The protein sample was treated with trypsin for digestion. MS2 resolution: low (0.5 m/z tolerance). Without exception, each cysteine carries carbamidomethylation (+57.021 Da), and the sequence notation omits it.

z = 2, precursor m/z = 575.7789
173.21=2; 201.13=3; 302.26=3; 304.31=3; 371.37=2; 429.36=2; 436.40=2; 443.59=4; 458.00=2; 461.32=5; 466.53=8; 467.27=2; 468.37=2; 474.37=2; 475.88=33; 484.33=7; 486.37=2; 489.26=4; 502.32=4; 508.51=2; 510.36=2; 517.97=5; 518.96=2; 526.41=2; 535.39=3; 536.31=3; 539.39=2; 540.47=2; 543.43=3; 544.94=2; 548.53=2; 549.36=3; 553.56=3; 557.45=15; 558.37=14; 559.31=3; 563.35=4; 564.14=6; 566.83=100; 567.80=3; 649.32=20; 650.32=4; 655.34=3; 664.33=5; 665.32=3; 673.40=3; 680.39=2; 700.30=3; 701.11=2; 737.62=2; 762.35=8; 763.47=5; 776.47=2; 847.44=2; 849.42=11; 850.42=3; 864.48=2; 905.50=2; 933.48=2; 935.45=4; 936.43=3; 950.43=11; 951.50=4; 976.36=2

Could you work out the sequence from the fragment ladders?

Neutral mass 1149.543 Da (precursor m/z 575.7789, 2+).

Series: y; read from: C-terminus; start: water plus a proton (19.018):
y2 304.31: +285.29 = a gap consistent with E + R, or V + W
y4 489.26: +184.95 = a gap consistent with A + N, or G + K/Q
y5 649.32: +160.06 = C(+57.02)
y6 762.35: +113.03 = L/I
y7 849.42: +87.07 = S
y8 950.43: +101.01 = T
End of the y ladder to MH+: 200.12 = a gap consistent with A + E, or L/I + S, or T + V

We read the b series from the N-terminus, starting from a proton (1.007):
b2 201.13: +200.12 = a gap consistent with A + E, or L/I + S, or T + V
b3 302.26: +101.13 = T
b5 502.32: +200.06 = a gap consistent with A + E, or L/I + S, or T + V
b7 776.47: +274.15 = a gap consistent with C(+57.02) + N, or H + H
b8 847.44: +70.97 = A
b9 976.36: +128.92 = E
Between the last b ion and the whole peptide (MH+ - H2O): 156.18 = R

b 776.47 plus y 489.26 differs from the neutral mass plus two protons by 114.17 = N

Partial sequence: {200.12}TSLCNAER. L = Leu or Ile.

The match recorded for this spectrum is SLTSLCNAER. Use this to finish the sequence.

SL weighs 200.116, for the gap of 200.12.
The peptide's calculated mass is 1149.545 Da.

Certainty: 0.99
Annotation: 173.21 -> a2; 201.13 -> b2; 302.26 -> b3; 304.31 -> y2; 475.88 -> y8++; 484.33 -> b5-H2O; 489.26 -> y4; 502.32 -> b5; 566.83 -> precursor-H2O++; 649.32 -> y5; 650.32 -> y5 M+1; 762.35 -> y6; 763.47 -> y6 M+1; 776.47 -> b7; 847.44 -> b8; 849.42 -> y7; 850.42 -> y7 M+1; 933.48 -> y8-NH3; 950.43 -> y8; 951.50 -> y8 M+1; 976.36 -> b9